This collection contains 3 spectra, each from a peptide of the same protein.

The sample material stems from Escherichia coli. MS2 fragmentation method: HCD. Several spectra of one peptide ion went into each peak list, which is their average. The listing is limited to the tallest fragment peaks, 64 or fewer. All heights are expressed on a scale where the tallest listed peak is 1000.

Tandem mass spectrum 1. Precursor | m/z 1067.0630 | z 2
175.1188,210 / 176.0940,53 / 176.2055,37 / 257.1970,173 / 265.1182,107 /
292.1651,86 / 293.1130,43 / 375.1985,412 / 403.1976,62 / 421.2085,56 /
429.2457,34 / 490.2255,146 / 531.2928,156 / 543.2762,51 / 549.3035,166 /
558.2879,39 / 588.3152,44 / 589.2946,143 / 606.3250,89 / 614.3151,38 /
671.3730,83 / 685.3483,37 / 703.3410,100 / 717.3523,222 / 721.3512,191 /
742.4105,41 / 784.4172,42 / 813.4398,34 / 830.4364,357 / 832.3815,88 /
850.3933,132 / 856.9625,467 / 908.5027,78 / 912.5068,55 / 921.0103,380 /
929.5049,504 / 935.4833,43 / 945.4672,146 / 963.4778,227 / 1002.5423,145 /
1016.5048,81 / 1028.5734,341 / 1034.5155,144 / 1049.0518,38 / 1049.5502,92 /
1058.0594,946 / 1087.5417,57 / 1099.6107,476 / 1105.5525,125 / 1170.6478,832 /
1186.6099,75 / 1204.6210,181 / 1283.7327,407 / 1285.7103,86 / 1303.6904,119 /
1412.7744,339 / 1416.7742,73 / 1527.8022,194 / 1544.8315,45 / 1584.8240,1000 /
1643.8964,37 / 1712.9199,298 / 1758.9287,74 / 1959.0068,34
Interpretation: EYKKGDEIAAVVLQVDAER
Posterior probability: 0.99
Assignments: y15 (1584.8240), prec-H2O(2+) (1058.0594), y11 (1170.6478), y8 (929.5049), y10 (1099.6107), y16(2+) (856.9625), y3 (375.1985), y12 (1283.7327), y17(2+) (921.0103), y7 (830.4364), y9 (1028.5734), y13 (1412.7744), y16 (1712.9199), b8 (963.4778), y6 (717.3523), y1 (175.1188), y14 (1527.8022), b6 (721.3512), b11 (1204.6210), internal KK (257.1970), b4 (549.3035), b4-H2O (531.2928), y4 (490.2255), b8-H2O (945.4672), y18(2+) (1002.5423), b9 (1034.5155), y5 (589.2946), b7 (850.3933), b10 (1105.5525), b12 (1303.6904), a2 (265.1182), b6-H2O (703.3410), b5 (606.3250), b7-H2O (832.3815), internal YK (292.1651), b9-H2O (1016.5048), b11-H2O (1186.6099), b16 (1758.9287), b13 (1416.7742), b3-H2O (403.1976), b10-H2O (1087.5417), b3 (421.2085), b14 (1544.8315), b5-H2O (588.3152), a8 (935.4833), b2 (293.1130), b15 (1643.8964), internal KKGD (429.2457), b18 (1959.0068)

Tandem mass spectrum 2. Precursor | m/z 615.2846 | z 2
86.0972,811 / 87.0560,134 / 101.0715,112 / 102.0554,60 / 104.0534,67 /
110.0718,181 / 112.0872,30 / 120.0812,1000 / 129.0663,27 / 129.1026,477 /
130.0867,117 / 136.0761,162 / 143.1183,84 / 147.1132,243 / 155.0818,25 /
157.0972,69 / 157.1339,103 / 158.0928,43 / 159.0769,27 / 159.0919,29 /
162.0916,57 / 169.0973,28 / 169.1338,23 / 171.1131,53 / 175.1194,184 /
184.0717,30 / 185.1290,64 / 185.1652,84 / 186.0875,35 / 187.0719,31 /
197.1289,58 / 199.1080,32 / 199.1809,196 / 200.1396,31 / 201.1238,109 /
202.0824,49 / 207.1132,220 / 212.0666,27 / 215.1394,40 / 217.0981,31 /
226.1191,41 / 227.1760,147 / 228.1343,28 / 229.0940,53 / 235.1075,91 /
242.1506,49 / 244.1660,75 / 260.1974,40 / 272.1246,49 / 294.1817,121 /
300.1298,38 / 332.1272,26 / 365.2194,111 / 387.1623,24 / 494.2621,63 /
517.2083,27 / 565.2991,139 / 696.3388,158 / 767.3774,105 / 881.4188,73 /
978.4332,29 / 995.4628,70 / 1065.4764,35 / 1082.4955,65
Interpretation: FSNNAMAEAFK
Posterior probability: 0.99
Assignments: immonium F (120.0812), y1-H2O (129.1026), y1 (147.1132), a2 (207.1132), y6 (696.3388), y5 (565.2991), immonium N (87.0560), y2 (294.1817), y1-NH3 (130.0867), y3 (365.2194), y7 (767.3774), b2 (235.1075), y8 (881.4188), y9 (995.4628), immonium M (104.0534), y10 (1082.4955), y4 (494.2621), immonium E (102.0554), internal NN (229.0940), internal SN (202.0824), internal AEA (272.1246), internal NA-CO (158.0928), internal NNA (300.1298), internal NA (186.0875), b2-H2O (217.0981), internal SN-H2O (184.0717), y9-NH3 (978.4332), b5-NH3 (517.2083), b3-NH3 (332.1272), internal SNNA (387.1623)

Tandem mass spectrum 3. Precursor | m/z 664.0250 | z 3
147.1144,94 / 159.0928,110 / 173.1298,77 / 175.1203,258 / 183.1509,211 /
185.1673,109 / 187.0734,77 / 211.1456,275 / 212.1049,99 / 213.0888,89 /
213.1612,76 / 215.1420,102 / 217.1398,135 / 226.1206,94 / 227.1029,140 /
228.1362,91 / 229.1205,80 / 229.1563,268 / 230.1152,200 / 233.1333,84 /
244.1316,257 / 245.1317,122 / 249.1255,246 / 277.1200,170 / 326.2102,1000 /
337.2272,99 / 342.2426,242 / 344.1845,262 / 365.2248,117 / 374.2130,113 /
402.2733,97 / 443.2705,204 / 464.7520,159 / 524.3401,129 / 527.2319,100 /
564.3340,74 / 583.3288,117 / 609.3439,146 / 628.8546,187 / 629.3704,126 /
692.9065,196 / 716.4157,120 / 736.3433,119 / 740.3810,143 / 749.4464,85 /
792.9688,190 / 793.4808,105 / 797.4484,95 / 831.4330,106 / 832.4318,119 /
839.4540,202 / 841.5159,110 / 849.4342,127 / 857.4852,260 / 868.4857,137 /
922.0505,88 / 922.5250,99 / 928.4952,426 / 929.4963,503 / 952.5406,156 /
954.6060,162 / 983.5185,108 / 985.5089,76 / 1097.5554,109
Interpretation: FEESLKEIETRPGSIVR
Posterior probability: 0.99
Assignments: y15(2+) (857.4852), y1 (175.1203), a2 (249.1255), y8(2+) (443.2705), y12(2+) (692.9065), y14(2+) (792.9688), y11(2+) (628.8546), b2 (277.1200), y14(2+) M+1 (793.4808), y13(2+) (749.4464), y10(2+) (564.3340)

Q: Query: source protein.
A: Small ribosomal subunit protein bS1 (rpsA, P0AG67).

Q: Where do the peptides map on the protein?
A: FEESLKEIETRPGSIVR (9-25), EYKKGDEIAAVVLQVDAER (408-426), FSNNAMAEAFK (542-552).

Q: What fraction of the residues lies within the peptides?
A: The sequence coverage is 47 of 557 residues, equal to 8%.